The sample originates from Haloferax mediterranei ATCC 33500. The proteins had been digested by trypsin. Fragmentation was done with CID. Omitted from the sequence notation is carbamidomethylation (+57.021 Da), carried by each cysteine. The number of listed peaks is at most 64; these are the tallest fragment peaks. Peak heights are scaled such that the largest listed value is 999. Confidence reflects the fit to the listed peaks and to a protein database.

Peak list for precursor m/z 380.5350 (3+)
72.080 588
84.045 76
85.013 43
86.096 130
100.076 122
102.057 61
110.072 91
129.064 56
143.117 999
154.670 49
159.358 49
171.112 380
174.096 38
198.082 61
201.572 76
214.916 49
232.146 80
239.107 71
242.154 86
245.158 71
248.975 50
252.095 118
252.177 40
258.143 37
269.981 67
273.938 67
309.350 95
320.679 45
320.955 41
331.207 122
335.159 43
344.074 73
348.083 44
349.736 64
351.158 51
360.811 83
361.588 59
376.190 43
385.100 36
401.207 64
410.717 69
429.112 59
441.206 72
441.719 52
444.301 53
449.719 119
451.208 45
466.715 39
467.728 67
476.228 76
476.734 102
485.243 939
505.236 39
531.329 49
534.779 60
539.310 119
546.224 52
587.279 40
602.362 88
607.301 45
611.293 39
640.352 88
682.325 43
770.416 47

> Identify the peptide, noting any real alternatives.
1) AVAEETHLGGR: fairly confident, 95%

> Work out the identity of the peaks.
mz,ion
72.080,immonium V
84.045,immonium E-H2O
86.096,immonium L/I
110.072,immonium H
143.117,a2+
171.112,b2+
242.154,b3+
320.679,y6++
376.190,y7-H2O++
441.206,y8-NH3++
449.719,y8++
476.228,y9-H2O++
476.734,y9-NH3++
485.243,y9++
534.779,y10++
539.310,y5+
640.352,y6+